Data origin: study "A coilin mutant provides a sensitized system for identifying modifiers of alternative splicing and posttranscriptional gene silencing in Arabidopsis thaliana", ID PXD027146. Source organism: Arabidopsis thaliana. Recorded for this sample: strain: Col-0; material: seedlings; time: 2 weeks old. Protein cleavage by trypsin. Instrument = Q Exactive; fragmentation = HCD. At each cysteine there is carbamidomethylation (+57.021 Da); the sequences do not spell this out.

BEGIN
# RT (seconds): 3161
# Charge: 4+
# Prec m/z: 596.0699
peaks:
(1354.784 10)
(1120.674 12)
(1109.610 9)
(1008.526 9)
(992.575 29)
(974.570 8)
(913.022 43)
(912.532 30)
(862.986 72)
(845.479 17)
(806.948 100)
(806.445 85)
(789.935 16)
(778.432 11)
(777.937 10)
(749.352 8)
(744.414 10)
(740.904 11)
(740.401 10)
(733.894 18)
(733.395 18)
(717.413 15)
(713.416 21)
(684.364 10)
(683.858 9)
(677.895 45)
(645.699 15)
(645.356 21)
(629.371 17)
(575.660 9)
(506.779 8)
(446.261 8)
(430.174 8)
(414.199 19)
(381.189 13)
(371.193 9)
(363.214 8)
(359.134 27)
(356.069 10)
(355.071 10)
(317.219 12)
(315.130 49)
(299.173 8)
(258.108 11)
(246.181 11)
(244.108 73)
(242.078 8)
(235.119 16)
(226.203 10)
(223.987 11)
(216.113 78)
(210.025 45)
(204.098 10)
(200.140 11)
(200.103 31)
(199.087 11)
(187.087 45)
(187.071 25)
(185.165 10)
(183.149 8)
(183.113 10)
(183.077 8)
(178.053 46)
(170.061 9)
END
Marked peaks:
246.181,y2
317.219,y3
446.261,y4
717.413,y7
992.575,y9
1120.674,y10
629.371,y11^2
1354.784,y12
677.895,y12^2
713.416,y13^2
777.937,y14^2
806.445,y15^2
862.986,y16^2
575.660,y16^3
912.532,y17^2
244.108,b2
359.134,b3
430.174,b4
974.570,y9-H2O
216.113,a2
187.071,int. DA
200.103,int. AQ
235.119,int. PH
258.108,int. GEA
299.173,int. AQV
315.130,int. DAQ
363.214,int. PHK
371.193,int. LGEA
414.199,int. DAQV
778.432,y14^2 13C
806.948,y15^2 13C
Candidates:
1. GWDAQVLGEAPHKFKSALEAVK, probability 99%
Modified residues: none
Monoisotopic mass: 2380.2539 Da
Precursor error: -1.4 ppm
Matched intensity: 63%
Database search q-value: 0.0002
Order not shown by the fragments: G1-W2, F14-K15, S16-L18, V21-K22